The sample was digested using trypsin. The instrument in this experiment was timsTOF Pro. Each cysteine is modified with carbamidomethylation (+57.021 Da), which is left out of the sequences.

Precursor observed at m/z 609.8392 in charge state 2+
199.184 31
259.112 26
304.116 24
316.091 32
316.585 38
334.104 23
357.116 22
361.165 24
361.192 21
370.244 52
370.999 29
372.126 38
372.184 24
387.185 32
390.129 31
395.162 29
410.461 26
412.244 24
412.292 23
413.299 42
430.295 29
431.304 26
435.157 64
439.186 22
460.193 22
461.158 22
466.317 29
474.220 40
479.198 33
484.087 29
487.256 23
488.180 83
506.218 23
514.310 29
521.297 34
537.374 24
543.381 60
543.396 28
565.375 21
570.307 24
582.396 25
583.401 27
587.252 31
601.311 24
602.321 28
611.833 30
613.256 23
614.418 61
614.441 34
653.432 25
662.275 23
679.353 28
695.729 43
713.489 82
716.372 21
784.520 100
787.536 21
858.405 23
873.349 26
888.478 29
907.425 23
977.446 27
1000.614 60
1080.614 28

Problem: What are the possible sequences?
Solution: MSDTAVALGKLI (confidence 0.99)

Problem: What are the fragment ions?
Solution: 784.520 y8; 488.180 b5-H2O; 713.489 y7; 435.157 b4; 614.418 y6; 543.381 y5; 1000.614 y10; 370.244 internal ALGK; 316.091 b3-H2O; 387.185 internal DTAV; 587.252 b6-H2O; 430.295 y4; 334.104 b3

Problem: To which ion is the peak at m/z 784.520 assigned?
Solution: The m/z 784.520 peak is y8, meaning the last 8 residues (AVALGKLI), charge 1+.

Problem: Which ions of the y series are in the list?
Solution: y4, y5, y6, y7, y8 and y10.

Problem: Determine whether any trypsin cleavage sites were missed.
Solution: Number missed: 1, directly after K10.

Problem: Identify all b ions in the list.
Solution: b3 and b4.